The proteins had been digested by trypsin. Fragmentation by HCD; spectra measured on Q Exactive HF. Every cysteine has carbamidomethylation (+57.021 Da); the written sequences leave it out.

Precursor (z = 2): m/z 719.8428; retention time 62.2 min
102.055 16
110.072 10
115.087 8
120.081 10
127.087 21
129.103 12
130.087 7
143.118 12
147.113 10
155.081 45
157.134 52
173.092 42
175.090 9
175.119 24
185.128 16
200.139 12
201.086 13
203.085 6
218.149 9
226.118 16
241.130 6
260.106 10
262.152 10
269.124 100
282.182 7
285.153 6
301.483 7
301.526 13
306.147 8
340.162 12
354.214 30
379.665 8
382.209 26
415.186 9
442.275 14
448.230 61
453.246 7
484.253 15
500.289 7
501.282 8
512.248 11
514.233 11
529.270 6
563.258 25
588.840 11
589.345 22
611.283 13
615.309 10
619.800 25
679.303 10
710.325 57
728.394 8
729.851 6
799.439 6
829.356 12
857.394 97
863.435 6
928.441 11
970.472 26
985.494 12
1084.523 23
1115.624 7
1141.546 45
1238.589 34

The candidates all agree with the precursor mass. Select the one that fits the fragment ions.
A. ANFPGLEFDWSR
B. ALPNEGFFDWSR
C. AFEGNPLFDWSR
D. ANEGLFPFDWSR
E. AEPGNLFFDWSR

E, namely AEPGNLFFDWSR.

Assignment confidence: confident
Peaks accounted for: 102.055 = immonium E, 120.081 = immonium F, 127.087 = internal PG-CO, 155.081 = internal PG, 173.092 = a2, 175.119 = y1, 201.086 = b2, 262.152 = y2, 269.124 = internal PGN, 285.153 = internal GNL, 382.209 = internal PGNL, 448.230 = y3, 563.258 = y4, 611.283 = y10-NH3²⁺, 619.800 = y10²⁺, 710.325 = y5, 857.394 = y6, 970.472 = y7, 1084.523 = y8, 1141.546 = y9, 1238.589 = y10